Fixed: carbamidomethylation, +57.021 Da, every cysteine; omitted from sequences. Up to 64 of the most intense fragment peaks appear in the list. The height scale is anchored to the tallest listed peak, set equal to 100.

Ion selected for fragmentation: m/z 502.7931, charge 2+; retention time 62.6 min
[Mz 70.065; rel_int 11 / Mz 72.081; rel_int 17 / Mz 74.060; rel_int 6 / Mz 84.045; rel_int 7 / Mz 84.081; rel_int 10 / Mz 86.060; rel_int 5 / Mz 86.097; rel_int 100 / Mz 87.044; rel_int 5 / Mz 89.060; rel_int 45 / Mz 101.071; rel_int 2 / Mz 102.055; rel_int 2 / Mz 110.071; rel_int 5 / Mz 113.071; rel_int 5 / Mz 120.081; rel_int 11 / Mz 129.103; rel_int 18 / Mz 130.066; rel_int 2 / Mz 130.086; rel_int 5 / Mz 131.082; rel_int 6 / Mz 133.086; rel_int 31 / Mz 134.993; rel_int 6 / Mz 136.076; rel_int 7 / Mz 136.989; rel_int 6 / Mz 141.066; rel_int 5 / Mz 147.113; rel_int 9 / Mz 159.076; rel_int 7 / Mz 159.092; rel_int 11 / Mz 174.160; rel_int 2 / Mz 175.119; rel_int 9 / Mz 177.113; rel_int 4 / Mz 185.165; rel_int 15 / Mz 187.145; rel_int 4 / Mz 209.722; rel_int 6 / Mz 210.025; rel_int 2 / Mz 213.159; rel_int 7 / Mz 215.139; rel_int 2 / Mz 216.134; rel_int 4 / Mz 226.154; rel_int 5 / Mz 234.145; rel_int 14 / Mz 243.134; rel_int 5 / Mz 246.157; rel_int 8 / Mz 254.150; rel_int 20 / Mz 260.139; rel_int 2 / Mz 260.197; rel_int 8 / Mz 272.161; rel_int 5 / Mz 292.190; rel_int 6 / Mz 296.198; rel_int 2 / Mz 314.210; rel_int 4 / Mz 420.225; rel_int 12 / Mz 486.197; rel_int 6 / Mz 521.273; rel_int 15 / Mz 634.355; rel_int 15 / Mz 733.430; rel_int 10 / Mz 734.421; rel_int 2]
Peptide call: GTIVLTWSK (firm, 99%)
Monoisotopic mass: 1003.5702 Da
Precursor error: +1.4 ppm
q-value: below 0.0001
Neutral mass: 1003.572 Da
Order not shown by the fragments: G1-T2
Ions assigned: 86.10 = immonium L/I | 254.15 = b3-H2O | 129.10 = y1-H2O | 72.08 = immonium V | 521.27 = y4 | 634.36 = y5 | 185.17 = internal IV-CO | 234.15 = y2 | 420.23 = y3 | 159.09 = immonium W | 733.43 = y6 | 84.08 = immonium K-NH3 | 147.11 = y1 | 213.16 = internal IV | 159.08 = b2 | 131.08 = a2 | 74.06 = immonium T | 272.16 = b3 | 130.09 = y1-NH3 | 141.07 = b2-H2O | 187.15 = internal TI-CO | 216.13 = y2-H2O | 314.21 = internal TIV | 215.14 = internal TI | 296.20 = internal TIV-H2O

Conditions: Organism: Toxoplasma gondii RH. Sample details: strain: RH; material: tachyzoites (purified from human foreskin fibroblasts); treatment: biotin 160 µM; time: 18 h; medium: D10 medium on human foreskin fibroblasts; extract: streptavidin pull-down of biotinylated proteins, on-bead trypsin digest. The protease here was trypsin. Source instrument: Q Exactive.